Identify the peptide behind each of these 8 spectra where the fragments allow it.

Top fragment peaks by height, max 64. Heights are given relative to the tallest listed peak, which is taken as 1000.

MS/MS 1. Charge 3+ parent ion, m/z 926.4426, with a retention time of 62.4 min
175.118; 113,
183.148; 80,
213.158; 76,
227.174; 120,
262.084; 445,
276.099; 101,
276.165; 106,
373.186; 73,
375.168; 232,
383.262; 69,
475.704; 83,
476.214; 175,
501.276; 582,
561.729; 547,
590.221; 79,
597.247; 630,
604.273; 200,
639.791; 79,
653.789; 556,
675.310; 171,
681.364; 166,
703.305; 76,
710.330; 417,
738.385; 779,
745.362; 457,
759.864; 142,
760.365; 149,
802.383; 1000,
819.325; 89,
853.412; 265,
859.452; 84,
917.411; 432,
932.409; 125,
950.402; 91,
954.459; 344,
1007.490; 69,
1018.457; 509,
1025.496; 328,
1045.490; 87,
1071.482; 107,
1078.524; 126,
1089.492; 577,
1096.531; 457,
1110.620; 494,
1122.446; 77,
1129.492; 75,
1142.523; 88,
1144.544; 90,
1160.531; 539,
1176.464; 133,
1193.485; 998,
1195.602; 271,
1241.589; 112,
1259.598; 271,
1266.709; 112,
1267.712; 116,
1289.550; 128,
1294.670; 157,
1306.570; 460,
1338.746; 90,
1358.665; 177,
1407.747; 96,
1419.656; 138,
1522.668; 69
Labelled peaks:
| m/z | ion |
|---|---|
| 175.118 | y1+ |
| 213.158 | LV internal |
| 227.174 | IL internal |
| 276.165 | y2+ |
| 373.186 | y6++ |
| 383.262 | LVVA internal |
| 501.276 | y4+ |
| 681.364 | y6-CH4SO+ |
| 738.385 | y7-CH4SO+ |
| 745.362 | y6+ |
| 802.383 | y7+ |
| 853.412 | y8-CH4SO+ |
| 917.411 | y8+ |
| 950.402 | b9+ |
| 954.459 | y9-CH4SO+ |
| 1018.457 | y9+ |
| 1025.496 | y10-CH4SO+ |
| 1071.482 | y10-H2O+ |
| 1089.492 | y10+ |
| 1096.531 | y11-CH4SO+ |
| 1122.446 | b11+ |
| 1142.523 | y11-H2O+ |
| 1160.531 | y11+ |
| 1176.464 | b12-NH3+ |
| 1193.485 | b12+ |
| 1195.602 | y12-CH4SO+ |
| 1241.589 | y12-H2O+ |
| 1259.598 | y12+ |
| 1289.550 | b13-NH3+ |
| 1294.670 | y13-CH4SO+ |
| 1306.570 | b13+ |
| 1358.665 | y13+ |
| 1407.747 | y14-CH4SO+ |
| 1419.656 | b14+ |
Candidate: NMITGAAQM[Dioxidation]DGAILVVAATDGPM[Oxidation]PQTR (0.50); or NM[Dioxidation]ITGAAQMDGAILVVAATDGPM[Oxidation]PQTR (0.30); or other (0.20)

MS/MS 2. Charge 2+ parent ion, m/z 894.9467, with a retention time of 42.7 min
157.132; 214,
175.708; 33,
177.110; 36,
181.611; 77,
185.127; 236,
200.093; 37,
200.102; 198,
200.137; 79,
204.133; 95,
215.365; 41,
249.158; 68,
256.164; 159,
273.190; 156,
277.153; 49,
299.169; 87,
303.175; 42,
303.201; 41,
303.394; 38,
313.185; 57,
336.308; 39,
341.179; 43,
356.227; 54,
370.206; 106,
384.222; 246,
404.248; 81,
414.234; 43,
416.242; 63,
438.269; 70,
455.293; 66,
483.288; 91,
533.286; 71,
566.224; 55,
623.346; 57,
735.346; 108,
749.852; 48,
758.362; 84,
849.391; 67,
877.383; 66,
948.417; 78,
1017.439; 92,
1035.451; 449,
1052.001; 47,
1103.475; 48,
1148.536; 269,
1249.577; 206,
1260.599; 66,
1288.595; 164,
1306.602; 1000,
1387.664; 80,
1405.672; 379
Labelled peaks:
| m/z | ion |
|---|---|
| 157.132 | a2+ |
| 185.127 | b2+ |
| 200.102 | AQ internal |
| 204.133 | y2+ |
| 256.164 | b3+ |
| 299.169 | AQV internal |
| 303.201 | y3+ |
| 313.185 | IAQ internal |
| 356.227 | a4+ |
| 384.222 | b4+ |
| 404.248 | y4+ |
| 455.293 | a5+ |
| 483.288 | b5+ |
| 533.286 | y5+ |
| 623.346 | b7-H2O+ |
| 758.362 | y15-H2O++ |
| 877.383 | y8+ |
| 948.417 | y9+ |
| 1017.439 | y10-H2O+ |
| 1035.451 | y10+ |
| 1148.536 | y11+ |
| 1249.577 | y12+ |
| 1288.595 | y13-H2O+ |
| 1306.602 | y13+ |
| 1387.664 | y14-H2O+ |
| 1405.672 | y14+ |
Candidate: AIAQVGTISANS[Formyl]DETVGK (0.35); or AIAQVGTIS[Formyl]ANSDETVGK (0.25); or other (0.40)

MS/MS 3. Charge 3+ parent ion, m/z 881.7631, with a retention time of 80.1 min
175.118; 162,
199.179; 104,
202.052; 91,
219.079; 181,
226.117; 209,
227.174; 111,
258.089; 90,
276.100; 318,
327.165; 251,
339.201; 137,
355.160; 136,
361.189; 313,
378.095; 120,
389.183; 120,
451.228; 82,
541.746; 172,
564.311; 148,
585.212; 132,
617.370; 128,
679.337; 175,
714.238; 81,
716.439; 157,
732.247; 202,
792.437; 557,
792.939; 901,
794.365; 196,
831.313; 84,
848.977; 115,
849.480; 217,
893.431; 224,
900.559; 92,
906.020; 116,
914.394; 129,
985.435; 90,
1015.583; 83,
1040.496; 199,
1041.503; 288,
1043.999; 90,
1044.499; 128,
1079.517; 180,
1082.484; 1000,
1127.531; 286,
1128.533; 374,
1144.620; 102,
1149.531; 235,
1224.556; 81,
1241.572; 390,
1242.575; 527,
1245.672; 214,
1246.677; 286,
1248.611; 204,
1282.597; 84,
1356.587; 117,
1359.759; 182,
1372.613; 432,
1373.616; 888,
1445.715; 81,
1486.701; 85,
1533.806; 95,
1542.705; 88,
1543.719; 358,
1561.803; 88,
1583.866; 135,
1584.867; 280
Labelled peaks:
| m/z | ion |
|---|---|
| 175.118 | y1+ |
| 355.160 | b4-H2O+ |
| 541.746 | y9++ |
| 914.394 | y7+ |
| 985.435 | y8+ |
| 1043.999 | y19++ |
| 1044.499 | y19++ isotope |
| 1079.517 | y20++ |
| 1082.484 | y9+ |
| 1149.531 | b12+ |
| 1248.611 | b13+ |
| 1282.597 | y11+ |
| 1533.806 | a16+ |
| 1561.803 | b16+ |
Candidate: ATEALAGELDGVVITVPAYFDDAQR, carrying a sodium ion in place of a proton (+21.982 Da) at an undetermined site (0.40); or other (0.60)

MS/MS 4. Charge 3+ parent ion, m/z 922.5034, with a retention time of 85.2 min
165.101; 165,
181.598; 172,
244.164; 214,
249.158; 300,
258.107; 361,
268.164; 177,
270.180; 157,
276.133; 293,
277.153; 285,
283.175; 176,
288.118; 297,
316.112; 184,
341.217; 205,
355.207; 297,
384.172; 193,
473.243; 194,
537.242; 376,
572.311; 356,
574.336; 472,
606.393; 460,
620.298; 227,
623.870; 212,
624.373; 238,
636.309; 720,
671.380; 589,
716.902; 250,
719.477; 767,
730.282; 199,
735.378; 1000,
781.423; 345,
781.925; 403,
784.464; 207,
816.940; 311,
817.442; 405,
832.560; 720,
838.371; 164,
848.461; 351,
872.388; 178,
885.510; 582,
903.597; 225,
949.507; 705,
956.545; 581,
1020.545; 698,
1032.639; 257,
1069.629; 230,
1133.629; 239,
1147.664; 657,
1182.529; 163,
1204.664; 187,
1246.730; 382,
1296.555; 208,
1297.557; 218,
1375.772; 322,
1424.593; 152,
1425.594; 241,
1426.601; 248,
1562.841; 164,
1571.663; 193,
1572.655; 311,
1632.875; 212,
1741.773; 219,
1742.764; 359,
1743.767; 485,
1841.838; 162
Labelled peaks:
| m/z | ion |
|---|---|
| 258.107 | GEA internal |
| 283.175 | b3+ |
| 316.112 | AED internal |
| 473.243 | y4-CH4SO+ |
| 537.242 | y4+ |
| 572.311 | y5-CH4SO+ |
| 574.336 | b11++ |
| 606.393 | b6+ |
| 623.870 | b12++ |
| 624.373 | b12++ isotope |
| 636.309 | y5+ |
| 671.380 | y6-CH4SO+ |
| 716.902 | b14++ |
| 719.477 | b7+ |
| 735.378 | y6+ |
| 781.423 | b15++ |
| 781.925 | b15++ isotope |
| 784.464 | y7-CH4SO+ |
| 816.940 | b16++ |
| 817.442 | b16++ isotope |
| 832.560 | b8+ |
| 848.461 | y7+ |
| 885.510 | y8-CH4SO+ |
| 903.597 | b9+ |
| 949.507 | y8+ |
| 956.545 | y9-CH4SO+ |
| 1020.545 | y9+ |
| 1032.639 | b10+ |
| 1069.629 | y10-CH4SO+ |
| 1133.629 | y10+ |
| 1147.664 | b11+ |
| 1204.664 | y11+ |
| 1246.730 | b12+ |
| 1375.772 | b13+ |
| 1632.875 | b16+ |
Candidate: [Delta:H(2)C(2)]-AGKPLLIIAEDVEGEALATLVVNTM[Oxidation]R (0.30); or other (0.70)

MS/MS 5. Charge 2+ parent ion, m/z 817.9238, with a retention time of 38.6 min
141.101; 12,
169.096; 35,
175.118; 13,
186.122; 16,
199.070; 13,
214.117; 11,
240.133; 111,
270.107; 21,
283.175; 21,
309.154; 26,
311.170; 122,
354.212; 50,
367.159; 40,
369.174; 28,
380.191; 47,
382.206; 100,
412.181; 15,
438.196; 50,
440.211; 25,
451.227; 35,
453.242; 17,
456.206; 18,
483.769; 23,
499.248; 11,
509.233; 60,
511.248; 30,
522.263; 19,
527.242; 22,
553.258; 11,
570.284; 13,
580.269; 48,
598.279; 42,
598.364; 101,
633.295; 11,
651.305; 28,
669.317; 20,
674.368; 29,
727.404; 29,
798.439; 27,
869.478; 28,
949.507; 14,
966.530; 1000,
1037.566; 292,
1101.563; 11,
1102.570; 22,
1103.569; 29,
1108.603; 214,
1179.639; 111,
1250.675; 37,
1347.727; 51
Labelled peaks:
| m/z | ion |
|---|---|
| 141.101 | AP-CO internal |
| 169.096 | AP internal |
| 175.118 | y1+ |
| 199.070 | b2-H2O+ |
| 214.117 | AAA internal |
| 240.133 | APA internal |
| 270.107 | b3-H2O+ |
| 311.170 | APAA internal |
| 367.159 | b4-H2O+ |
| 369.174 | PAAQ[Deamidated] internal |
| 382.206 | PAAAA internal |
| 438.196 | b5-H2O+ |
| 456.206 | b5+ |
| 483.769 | y10++ |
| 499.248 | a6+ |
| 509.233 | b6-H2O+ |
| 527.242 | b6+ |
| 570.284 | a7+ |
| 580.269 | b7-H2O+ |
| 598.279 | b7+ |
| 598.364 | y6+ |
| 651.305 | b8-H2O+ |
| 669.317 | b8+ |
| 674.368 | y15++ |
| 727.404 | y7+ |
| 798.439 | y8+ |
| 869.478 | y9+ |
| 949.507 | y10-NH3+ |
| 966.530 | y10+ |
| 1037.566 | y11+ |
| 1108.603 | y12+ |
| 1179.639 | y13+ |
| 1250.675 | y14+ |
| 1347.727 | y15+ |
Candidate: ESAPAAAAPAAQ[Deamidated]PALAAR (0.99)
Calculated mass: 1633.8424 Da; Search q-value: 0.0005

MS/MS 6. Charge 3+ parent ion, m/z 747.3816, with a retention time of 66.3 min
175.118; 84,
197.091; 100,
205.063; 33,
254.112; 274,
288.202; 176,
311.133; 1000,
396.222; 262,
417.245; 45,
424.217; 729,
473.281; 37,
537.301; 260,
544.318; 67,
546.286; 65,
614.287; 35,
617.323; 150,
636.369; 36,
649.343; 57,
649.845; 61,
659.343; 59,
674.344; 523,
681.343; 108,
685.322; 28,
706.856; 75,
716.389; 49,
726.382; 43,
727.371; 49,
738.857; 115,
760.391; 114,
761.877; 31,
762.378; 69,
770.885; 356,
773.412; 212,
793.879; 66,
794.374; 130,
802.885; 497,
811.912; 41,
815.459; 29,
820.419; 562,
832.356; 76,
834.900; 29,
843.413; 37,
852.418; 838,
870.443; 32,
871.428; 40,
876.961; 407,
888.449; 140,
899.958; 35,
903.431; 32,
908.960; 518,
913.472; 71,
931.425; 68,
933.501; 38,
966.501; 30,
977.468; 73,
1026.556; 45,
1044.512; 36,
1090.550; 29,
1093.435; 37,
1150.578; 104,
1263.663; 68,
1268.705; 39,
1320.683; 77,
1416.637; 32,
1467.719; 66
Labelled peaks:
| m/z | ion |
|---|---|
| 175.118 | y1+ |
| 197.091 | b2+ |
| 205.063 | GM[Oxidation] internal |
| 254.112 | b3+ |
| 288.202 | y2+ |
| 311.133 | b4+ |
| 396.222 | a5+ |
| 417.245 | y3+ |
| 424.217 | b5+ |
| 537.301 | b6+ |
| 546.286 | y4+ |
| 617.323 | y5+ |
| 636.369 | b7+ |
| 649.343 | y12-CH4SO++ |
| 649.845 | y12-CH4SO++ isotope |
| 674.344 | y6+ |
| 681.343 | y12++ |
| 706.856 | y13-CH4SO++ |
| 738.857 | y13++ |
| 770.885 | y14-CH4SO++ |
| 773.412 | y7+ |
| 793.879 | y14-H2O++ |
| 794.374 | y14-NH3++ |
| 802.885 | y14++ |
| 820.419 | y15-CH4SO++ |
| 843.413 | y15-H2O++ |
| 852.418 | y15++ |
| 876.961 | y16-CH4SO++ |
| 899.958 | y16-H2O++ |
| 908.960 | y16++ |
| 913.472 | y9-CH4SO+ |
| 977.468 | y9+ |
| 1026.556 | y10-CH4SO+ |
| 1090.550 | y10+ |
| 1150.578 | b11+ |
| 1263.663 | b12+ |
| 1320.683 | b13+ |
| 1467.719 | b14+ |
Candidate: VN[Ammonia-loss]GGLLVQDRDLGM[Oxidation]VGAEELR (0.70); or other (0.30)

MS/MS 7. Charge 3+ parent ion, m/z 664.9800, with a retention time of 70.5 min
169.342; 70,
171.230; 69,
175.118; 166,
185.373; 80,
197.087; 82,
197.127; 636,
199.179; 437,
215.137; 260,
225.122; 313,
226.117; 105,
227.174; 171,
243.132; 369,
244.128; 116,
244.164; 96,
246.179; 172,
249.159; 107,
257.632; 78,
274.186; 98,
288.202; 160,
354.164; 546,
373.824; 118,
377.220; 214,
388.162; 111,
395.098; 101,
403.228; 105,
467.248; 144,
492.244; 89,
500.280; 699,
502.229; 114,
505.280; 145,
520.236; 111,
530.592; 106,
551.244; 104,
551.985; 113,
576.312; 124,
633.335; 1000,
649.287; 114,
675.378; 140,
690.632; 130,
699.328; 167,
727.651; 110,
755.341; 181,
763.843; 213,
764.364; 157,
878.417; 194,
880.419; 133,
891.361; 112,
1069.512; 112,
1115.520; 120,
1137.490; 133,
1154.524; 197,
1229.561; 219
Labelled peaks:
| m/z | ion |
|---|---|
| 197.127 | a2+ |
| 215.137 | IE-CO internal |
| 225.122 | b2+ |
| 243.132 | IE internal |
| 244.128 | DK internal |
| 246.179 | y2+ |
| 354.164 | b3+ |
| 377.220 | y3+ |
| 388.162 | MGAQ internal |
| 467.248 | b4+ |
| 505.280 | y4+ |
| 520.236 | EDKF internal |
| 576.312 | y5+ |
| 633.335 | y6+ |
| 699.328 | y12++ |
| 755.341 | y13-NH3++ |
| 763.843 | y13++ |
| 878.417 | y8+ |
| 1115.520 | b9+ |
| 1137.490 | y10-NH3+ |
| 1154.524 | y10+ |
| 1229.561 | b10+ |
Candidate: [Glu->pyro-Glu]-EIELEDKFENMGAQMVK (0.65); or other (0.35)

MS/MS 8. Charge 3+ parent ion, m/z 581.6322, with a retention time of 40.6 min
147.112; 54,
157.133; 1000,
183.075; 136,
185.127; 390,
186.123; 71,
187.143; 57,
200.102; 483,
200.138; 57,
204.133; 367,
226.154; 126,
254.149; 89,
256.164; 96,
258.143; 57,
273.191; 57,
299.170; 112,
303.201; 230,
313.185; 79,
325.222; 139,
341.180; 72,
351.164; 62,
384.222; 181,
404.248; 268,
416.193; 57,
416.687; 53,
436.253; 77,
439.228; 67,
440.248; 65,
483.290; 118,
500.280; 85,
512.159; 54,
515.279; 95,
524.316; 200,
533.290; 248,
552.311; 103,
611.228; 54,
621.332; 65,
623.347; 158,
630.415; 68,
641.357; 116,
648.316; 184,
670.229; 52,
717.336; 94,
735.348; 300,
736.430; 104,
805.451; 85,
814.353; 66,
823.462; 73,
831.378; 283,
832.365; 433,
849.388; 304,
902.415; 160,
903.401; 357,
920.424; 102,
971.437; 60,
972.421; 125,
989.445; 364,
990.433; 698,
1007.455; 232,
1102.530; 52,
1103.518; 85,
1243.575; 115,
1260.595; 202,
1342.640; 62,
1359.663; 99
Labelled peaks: no ion series assigned
Candidate: unidentified

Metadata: Digestion: trypsin. Spectra were acquired by HCD fragmentation; the instrument was Orbitrap Fusion Lumos.